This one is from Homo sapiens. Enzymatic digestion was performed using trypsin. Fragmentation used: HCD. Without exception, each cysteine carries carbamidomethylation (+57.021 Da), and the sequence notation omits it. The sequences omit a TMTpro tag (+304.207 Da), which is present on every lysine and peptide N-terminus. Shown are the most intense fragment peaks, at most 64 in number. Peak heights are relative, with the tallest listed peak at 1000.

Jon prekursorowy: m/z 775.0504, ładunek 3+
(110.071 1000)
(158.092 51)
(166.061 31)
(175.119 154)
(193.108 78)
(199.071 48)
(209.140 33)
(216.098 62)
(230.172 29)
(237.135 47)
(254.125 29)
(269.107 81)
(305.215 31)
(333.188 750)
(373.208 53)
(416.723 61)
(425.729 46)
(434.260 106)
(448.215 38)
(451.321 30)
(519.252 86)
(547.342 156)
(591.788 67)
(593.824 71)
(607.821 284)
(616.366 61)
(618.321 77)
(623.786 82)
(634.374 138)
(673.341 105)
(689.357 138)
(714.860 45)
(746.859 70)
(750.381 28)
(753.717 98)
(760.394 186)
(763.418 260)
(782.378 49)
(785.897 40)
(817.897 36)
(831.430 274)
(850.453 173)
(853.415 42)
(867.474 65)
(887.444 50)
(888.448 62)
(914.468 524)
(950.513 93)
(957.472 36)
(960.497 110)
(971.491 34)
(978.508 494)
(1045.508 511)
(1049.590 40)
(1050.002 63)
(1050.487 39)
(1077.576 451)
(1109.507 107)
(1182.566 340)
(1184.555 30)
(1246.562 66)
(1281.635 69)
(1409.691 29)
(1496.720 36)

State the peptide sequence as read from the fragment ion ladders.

Since the precursor at m/z 775.0504 has charge 3+, its neutral mass is 2322.129 Da.

y series, C-terminal residue first, counted from water plus a proton (19.018):
y1 175.119: +156.101 = R
y3 333.188: +158.069 = a gap (could be A + S, or G + T, in either order)
y4 448.215: +115.027 = D
y5 519.252: +71.037 = A
y6 618.321: +99.069 = V
y7 689.357: +71.036 = A
y8 760.394: +71.037 = A
y9 831.430: +71.036 = A
y11 1109.507: +278.077 = a gap (could be D + Y, or M + M(+15.99), in either order)
y12 1246.562: +137.055 = H
Last y ion to whole peptide (MH+): 1076.57 = a stretch of undetermined residues

The b series goes from the N-terminus, and its starting value is a proton (1.007):
b1 434.260: +433.253 = E with the terminal +304.21
b2 547.342: +113.082 = L/I
b3 634.374: +87.032 = S
b4 763.418: +129.044 = E
b5 850.453: +87.035 = S
b6 978.508: +128.055 = Q
b7 1077.576: +99.068 = V

The steps fix ELSESQVH(278.077 Da)AAAVAD(158.069 Da)R, where a mass stands for residues that they leave open. Mass does not tell L from I, so L stands for either.

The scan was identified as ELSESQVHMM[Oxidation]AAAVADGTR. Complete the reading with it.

MM[Oxidation] weighs 278.076, for the gap of 278.077.
GT weighs 158.069, for the gap of 158.069.
Peptide mass: 2322.127 Da (calculated).

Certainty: 95%
Marked peaks: 175.119: y(1) | 333.188: y(3) | 448.215: y(4) | 519.252: y(5) | 618.321: y(6) | 689.357: y(7) | 760.394: y(8) | 831.430: y(9) | 1109.507: y(11) | 1246.562: y(12) | 623.786: y(12)++ | 434.260: b(1) | 547.342: b(2) | 634.374: b(3) | 763.418: b(4) | 850.453: b(5) | 978.508: b(6) | 1077.576: b(7) | 607.821: b(8)++ | 673.341: b(9)++ | 746.859: b(10)++ | 782.378: b(11)++ | 817.897: b(12)++ | 853.415: b(13)++ | 158.092: y(1)-NH3 | 216.098: y(4)-NH3++ | 914.468: y(10)-CH4SO | 1045.508: y(11)-CH4SO | 1182.566: y(12)-CH4SO | 591.788: y(12)-CH4SO++ | 1281.635: y(13)-CH4SO | 1409.691: y(14)-CH4SO | 1496.720: y(15)-CH4SO | 616.366: b(3)-H2O | 960.497: b(6)-H2O | 950.513: a(6) | 753.717: parent-CH4SO+++ | 209.140: internal VH-CO | 237.135: internal VH | 269.107: internal HM | 110.071: H immonium | 305.215: whole tag